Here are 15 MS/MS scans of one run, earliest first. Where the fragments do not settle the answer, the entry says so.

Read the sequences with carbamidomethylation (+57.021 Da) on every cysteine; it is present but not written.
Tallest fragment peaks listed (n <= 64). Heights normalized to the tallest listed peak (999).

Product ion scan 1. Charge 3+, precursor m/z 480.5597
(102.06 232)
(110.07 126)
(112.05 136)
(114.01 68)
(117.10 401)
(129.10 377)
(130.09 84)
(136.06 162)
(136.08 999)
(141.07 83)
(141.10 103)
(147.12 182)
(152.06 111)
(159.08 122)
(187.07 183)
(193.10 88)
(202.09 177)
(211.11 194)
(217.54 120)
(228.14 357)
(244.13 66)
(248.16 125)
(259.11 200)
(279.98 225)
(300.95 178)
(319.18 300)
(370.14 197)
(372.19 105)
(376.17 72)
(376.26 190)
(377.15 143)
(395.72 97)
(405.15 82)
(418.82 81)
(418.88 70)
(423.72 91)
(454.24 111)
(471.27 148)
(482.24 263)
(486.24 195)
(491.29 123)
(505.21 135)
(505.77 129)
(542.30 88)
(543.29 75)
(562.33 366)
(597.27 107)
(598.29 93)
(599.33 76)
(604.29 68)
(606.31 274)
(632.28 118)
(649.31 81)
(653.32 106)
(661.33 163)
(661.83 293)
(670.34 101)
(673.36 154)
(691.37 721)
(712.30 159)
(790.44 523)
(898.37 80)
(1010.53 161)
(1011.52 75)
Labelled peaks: no ion series assigned
Possible peptides: unidentified

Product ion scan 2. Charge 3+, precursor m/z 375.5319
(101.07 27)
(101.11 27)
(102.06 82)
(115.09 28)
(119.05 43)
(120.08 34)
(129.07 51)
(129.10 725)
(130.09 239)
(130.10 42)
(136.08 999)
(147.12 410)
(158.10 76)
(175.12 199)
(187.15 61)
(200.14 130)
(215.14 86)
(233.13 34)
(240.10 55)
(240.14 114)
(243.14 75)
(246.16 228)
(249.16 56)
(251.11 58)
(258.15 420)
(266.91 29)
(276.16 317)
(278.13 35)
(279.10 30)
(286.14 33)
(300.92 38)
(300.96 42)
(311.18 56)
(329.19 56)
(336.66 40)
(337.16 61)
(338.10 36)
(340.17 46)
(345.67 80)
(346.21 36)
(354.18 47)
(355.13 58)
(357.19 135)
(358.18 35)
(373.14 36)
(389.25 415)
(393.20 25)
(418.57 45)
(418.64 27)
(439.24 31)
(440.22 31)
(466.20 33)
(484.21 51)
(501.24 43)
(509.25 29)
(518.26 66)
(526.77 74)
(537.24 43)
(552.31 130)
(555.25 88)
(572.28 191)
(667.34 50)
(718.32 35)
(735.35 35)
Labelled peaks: no ion series assigned
Possible peptides: unidentified

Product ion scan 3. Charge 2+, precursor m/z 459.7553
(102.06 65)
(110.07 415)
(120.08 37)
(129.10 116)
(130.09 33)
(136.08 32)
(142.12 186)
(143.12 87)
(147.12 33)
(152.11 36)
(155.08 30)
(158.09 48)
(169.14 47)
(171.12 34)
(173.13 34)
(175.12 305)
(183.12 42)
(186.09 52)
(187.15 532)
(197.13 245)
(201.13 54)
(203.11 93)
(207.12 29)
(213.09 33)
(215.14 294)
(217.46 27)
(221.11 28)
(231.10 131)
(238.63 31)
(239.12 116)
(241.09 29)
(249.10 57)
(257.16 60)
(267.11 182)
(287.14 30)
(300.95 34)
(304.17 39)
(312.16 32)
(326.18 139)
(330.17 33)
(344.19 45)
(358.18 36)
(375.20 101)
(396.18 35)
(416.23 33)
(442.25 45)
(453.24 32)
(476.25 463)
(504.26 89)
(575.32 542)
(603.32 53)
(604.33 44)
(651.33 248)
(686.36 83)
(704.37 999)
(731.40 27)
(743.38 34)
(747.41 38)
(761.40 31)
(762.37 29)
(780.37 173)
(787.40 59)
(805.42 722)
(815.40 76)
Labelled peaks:
- y1, 175.12
- y2, 304.17
- y3, 375.20
- y4, 476.25
- y4^2, 238.63
- y5, 575.32
- y6, 704.37
- y7, 805.42
- b2, 215.14
- b3, 344.19
- y1-NH3, 158.09
- y2-NH3, 287.14
- y3-NH3, 358.18
- y6-H2O, 686.36
- y7-H2O, 787.40
- b2-H2O, 197.13
- b3-H2O, 326.18
- a2, 187.15
- internal VT-CO, 173.13
- internal VT-H2O, 183.12
- internal VT, 201.13
- internal TE-CO, 203.11
- internal TE-H2O, 213.09
- internal TE, 231.10
- internal TEV-H2O, 312.16
- internal TEV, 330.17
- immonium E, 102.06
Possible peptides:
#1 ITEVTAER - 98%
Formula: C38H67N11O15

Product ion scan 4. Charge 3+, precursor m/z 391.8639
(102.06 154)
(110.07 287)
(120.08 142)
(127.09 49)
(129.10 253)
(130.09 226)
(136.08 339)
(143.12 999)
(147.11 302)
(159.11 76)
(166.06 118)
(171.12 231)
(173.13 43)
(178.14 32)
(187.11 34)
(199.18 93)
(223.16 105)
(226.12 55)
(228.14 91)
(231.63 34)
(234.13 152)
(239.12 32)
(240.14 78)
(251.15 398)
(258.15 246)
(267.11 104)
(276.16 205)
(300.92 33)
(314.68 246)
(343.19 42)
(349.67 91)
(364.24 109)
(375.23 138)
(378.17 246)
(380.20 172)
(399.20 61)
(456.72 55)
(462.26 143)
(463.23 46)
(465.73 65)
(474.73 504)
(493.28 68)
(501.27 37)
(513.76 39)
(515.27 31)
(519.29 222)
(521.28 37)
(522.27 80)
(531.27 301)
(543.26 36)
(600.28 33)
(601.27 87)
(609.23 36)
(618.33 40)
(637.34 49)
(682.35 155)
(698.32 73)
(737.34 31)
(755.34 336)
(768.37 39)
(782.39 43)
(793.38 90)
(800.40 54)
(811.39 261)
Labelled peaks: no ion series assigned
Possible peptides: unassigned

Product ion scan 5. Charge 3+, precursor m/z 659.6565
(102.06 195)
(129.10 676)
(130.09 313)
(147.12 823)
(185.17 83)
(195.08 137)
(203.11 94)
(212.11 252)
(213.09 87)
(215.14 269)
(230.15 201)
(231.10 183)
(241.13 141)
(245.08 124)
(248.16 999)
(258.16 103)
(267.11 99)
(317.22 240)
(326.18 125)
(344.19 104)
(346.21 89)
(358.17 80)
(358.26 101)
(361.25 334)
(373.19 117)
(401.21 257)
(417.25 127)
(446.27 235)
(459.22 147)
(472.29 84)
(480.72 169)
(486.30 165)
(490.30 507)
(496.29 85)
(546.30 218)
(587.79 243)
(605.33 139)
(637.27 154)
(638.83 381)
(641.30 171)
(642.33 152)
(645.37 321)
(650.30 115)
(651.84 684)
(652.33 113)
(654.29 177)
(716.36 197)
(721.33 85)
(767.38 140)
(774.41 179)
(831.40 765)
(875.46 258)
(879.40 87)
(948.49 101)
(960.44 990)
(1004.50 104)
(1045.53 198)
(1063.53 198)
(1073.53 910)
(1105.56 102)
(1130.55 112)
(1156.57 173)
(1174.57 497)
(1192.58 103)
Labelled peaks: no ion series assigned
Possible peptides: no confident match

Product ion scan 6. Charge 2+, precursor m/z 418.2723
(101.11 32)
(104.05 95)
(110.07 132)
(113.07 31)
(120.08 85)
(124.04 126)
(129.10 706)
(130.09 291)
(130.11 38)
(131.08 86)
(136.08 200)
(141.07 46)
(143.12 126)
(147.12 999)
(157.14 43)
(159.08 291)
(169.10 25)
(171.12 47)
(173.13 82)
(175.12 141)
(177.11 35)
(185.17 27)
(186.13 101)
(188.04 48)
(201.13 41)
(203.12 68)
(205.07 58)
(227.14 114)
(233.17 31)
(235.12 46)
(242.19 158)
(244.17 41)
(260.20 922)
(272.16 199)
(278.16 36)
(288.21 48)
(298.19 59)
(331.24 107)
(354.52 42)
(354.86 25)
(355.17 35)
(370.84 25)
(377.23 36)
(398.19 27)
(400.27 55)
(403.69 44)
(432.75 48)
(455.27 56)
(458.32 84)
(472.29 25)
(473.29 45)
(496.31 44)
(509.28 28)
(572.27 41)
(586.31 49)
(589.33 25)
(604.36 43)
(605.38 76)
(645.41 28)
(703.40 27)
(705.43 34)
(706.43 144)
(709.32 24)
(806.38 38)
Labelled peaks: no ion series assigned
Possible peptides: none found

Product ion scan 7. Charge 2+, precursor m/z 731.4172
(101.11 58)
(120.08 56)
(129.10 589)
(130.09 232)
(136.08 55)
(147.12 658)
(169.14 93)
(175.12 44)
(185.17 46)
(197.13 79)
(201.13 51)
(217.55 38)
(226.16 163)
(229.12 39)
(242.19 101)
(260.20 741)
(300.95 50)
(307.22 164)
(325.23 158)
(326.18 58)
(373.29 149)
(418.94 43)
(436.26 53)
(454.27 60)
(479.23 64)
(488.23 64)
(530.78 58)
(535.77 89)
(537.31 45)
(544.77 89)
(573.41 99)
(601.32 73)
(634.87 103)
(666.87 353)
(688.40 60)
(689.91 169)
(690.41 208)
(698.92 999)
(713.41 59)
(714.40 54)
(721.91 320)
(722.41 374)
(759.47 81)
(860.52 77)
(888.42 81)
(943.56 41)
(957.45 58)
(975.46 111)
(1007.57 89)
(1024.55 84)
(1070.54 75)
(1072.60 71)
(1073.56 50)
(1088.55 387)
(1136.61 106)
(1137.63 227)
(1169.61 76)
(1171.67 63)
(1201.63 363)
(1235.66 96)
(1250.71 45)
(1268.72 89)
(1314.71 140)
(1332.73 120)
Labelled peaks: no ion series assigned
Possible peptides: unassigned

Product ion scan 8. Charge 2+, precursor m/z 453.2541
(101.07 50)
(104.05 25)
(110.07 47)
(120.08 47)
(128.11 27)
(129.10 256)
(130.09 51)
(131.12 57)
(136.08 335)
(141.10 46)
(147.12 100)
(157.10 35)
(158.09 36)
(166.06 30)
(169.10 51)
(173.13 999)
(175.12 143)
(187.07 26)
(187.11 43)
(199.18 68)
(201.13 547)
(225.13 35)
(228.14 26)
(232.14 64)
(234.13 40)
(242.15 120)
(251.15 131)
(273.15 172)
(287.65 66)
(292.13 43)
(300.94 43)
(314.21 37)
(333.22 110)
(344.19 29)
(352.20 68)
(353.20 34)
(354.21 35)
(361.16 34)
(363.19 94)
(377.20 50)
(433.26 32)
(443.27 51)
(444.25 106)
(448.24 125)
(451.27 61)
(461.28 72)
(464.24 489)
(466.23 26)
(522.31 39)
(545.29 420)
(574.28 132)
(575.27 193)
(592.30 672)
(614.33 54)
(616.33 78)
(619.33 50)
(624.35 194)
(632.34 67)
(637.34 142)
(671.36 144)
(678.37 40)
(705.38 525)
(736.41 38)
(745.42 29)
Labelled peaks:
- y1, 175.12
- y2, 232.14
- y3, 363.19
- y4, 464.24
- y5, 592.30
- y6, 705.38
- y6^2, 353.20
- b2, 201.13
- b3, 314.21
- y1-NH3, 158.09
- y5-H2O, 574.28
- y5-NH3, 575.27
- y5-H2O^2, 287.65
- y6-H2O^2, 344.19
- a2, 173.13
- precursor-H2O^2, 444.25
- internal IQ, 242.15
- immonium Q, 101.07
- immonium M, 104.05
Possible peptides:
#1 SLIQTMGR - 95%
Formula: C37H68N12O12S
Probable co-eluting peptide: IHTVADVYQSVK [z=3] - y1 147.12, b2 251.15, y3 333.22, b3 352.20, b4 451.27, y4 461.28, b5 522.31, y5 624.35, b6 637.34, b7 736.41

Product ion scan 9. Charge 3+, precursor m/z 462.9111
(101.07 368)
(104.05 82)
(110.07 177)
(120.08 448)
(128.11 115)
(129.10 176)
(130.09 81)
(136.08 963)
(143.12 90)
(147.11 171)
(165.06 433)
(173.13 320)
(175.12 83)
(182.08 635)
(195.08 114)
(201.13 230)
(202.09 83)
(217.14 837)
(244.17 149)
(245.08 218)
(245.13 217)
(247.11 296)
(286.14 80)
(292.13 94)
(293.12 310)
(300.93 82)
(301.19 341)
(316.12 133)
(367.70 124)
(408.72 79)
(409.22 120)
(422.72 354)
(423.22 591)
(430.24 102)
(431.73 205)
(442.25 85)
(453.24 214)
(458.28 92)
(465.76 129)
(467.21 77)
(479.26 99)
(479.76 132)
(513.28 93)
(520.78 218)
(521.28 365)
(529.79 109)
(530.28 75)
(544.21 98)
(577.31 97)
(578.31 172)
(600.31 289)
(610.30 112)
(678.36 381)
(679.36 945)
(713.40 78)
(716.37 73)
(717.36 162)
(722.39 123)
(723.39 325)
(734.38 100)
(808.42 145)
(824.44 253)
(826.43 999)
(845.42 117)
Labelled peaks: no ion series assigned
Possible peptides: not identified

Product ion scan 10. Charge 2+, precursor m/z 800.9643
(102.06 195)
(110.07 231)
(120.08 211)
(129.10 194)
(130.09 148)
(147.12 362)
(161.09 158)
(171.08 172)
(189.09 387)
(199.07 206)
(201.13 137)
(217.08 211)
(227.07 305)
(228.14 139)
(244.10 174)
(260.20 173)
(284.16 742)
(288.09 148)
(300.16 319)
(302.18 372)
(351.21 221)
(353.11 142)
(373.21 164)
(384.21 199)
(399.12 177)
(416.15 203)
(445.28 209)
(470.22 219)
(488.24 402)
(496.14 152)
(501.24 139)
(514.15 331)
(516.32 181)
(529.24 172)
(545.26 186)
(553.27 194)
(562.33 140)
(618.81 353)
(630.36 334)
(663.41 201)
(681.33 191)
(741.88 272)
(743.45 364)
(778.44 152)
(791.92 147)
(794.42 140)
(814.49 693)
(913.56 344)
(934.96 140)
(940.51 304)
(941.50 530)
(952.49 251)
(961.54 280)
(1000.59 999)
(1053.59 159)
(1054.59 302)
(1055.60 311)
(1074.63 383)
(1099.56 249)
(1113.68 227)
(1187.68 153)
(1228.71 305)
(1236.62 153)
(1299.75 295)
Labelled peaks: no ion series assigned
Possible peptides: unassigned

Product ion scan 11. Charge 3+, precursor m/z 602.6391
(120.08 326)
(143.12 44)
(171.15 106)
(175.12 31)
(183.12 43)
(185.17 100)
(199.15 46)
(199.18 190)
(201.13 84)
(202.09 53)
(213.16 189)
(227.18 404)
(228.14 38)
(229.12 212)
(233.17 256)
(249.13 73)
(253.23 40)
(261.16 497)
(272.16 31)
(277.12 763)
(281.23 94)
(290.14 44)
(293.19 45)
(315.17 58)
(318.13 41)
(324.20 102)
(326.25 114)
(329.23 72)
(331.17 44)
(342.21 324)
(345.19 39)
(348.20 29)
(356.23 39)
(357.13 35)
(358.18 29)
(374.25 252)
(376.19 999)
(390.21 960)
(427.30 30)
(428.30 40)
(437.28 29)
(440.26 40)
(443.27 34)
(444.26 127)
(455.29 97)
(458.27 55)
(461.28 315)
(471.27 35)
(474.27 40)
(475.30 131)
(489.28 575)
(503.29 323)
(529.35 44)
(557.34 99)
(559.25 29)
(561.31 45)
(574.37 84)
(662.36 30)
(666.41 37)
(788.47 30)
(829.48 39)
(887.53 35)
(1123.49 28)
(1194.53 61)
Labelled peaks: no ion series assigned
Possible peptides: unknown

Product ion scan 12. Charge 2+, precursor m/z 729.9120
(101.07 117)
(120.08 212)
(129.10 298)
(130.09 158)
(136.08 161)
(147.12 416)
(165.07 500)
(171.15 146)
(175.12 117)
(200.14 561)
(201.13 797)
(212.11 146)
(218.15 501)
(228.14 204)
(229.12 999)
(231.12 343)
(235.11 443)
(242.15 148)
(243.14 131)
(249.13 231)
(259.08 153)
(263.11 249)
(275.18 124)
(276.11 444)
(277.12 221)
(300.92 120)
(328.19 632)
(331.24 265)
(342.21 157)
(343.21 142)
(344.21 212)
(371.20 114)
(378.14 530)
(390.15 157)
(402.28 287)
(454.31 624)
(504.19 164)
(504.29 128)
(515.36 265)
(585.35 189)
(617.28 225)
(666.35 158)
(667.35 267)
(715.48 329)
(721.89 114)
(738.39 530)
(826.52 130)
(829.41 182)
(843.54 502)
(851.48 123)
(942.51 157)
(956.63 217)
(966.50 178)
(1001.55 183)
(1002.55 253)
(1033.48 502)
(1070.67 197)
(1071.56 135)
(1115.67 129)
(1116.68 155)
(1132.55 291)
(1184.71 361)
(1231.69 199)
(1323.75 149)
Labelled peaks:
- y1, 147.12
- y2, 218.15
- y3, 275.18
- b9, 1071.56
- y1-H2O, 129.10
- y1-NH3, 130.09
- y2-H2O, 200.14
- y2-NH3, 201.13
Possible peptides:
#1 KEIEAGKWEIGAK - 65%
Probable co-eluting peptide: DIVVSMDDMPPLK [z=2] - b2 229.12, b3 328.19, y4 454.31, y5 585.35, y9 1033.48, y10 1132.55

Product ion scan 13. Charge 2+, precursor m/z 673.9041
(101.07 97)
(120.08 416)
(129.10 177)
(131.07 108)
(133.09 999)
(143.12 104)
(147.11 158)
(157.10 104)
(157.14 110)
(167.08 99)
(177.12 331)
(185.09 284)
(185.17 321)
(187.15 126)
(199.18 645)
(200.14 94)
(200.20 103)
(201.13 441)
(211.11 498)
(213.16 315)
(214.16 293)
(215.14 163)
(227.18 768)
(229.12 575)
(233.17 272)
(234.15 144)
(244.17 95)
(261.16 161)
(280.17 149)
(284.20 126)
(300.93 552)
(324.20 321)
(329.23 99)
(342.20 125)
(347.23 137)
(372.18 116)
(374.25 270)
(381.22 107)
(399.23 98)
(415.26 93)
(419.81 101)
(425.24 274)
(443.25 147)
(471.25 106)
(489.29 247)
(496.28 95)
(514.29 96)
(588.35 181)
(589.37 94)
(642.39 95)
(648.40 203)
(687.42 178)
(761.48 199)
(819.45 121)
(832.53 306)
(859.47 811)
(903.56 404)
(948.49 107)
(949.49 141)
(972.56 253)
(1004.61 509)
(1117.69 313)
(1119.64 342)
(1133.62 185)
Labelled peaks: no ion series assigned
Possible peptides: unidentified

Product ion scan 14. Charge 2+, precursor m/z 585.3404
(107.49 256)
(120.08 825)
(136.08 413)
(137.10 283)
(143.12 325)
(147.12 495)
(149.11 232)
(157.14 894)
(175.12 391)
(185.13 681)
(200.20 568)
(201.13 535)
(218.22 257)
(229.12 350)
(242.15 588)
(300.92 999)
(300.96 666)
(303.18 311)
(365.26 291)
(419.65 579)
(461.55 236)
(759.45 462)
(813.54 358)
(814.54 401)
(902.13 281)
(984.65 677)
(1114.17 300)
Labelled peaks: no ion series assigned
Possible peptides: no peptide assigned

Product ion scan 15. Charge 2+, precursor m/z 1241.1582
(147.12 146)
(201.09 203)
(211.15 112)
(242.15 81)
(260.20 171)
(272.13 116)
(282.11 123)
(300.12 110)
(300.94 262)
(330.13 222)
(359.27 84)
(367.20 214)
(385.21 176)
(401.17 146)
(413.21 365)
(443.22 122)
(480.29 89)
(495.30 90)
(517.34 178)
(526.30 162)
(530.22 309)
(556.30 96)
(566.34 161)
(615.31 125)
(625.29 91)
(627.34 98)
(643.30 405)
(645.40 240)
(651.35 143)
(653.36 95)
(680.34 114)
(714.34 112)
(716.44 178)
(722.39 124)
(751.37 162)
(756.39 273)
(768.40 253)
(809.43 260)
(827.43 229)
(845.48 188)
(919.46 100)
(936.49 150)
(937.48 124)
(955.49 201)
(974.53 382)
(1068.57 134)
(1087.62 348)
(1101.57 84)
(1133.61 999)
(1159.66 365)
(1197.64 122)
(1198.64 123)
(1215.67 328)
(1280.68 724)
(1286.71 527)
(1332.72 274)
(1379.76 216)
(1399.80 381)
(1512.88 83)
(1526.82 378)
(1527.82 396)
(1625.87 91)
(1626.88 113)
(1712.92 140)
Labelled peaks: no ion series assigned
Possible peptides: unassigned

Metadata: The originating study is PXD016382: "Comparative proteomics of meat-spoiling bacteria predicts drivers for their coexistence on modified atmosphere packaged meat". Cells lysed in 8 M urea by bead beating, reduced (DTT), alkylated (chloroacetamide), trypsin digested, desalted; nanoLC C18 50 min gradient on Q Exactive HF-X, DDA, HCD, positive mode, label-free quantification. Sample conditions: material: bacterial cells; medium: meat simulation medium; time: exponential growth phase. Digestion was done with trypsin. Data were collected with HCD fragmentation on Q Exactive HF-X.